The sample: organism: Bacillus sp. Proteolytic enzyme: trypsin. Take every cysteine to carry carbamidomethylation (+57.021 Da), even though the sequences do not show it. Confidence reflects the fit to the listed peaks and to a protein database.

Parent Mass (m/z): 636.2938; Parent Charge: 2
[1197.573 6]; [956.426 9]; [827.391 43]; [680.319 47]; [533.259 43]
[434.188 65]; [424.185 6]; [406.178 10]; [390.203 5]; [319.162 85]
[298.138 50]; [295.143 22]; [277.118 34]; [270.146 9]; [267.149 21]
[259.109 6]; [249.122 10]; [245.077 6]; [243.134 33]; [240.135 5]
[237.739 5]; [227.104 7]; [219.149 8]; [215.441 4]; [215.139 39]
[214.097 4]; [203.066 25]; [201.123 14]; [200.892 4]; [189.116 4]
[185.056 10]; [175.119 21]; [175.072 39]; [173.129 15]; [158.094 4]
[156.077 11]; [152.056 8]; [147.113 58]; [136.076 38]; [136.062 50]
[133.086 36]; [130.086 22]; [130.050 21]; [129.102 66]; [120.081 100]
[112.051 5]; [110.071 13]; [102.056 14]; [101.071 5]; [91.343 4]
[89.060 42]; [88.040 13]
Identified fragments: 120.081 immonium F; 319.162 y3; 129.102 y1-H2O; 434.188 y4; 147.113 y1; 298.138 b3-H2O; 680.319 y6; 827.391 y7; 533.259 y5; 215.139 internal IE-CO; 175.072 a2; 277.118 internal EF; 243.134 internal IE; 203.066 b2; 295.143 internal FF; 130.086 y1-NH3; 267.149 internal FF-CO; 173.129 internal SI-CO; 102.056 immonium E; 201.123 internal SI; 88.040 a1; 249.122 internal EF-CO; 185.056 b2-H2O; 406.178 internal EFF-H2O; 956.426 y8; 424.185 internal EFF; 259.109 internal EF-H2O; 390.203 internal IEF
Leading candidate: DSIEFFVDGDK (prob. 0.99)
Mods: none; Share of listed intensity explained: 74%; Stretches of unproven order: D1-S2, G9-D10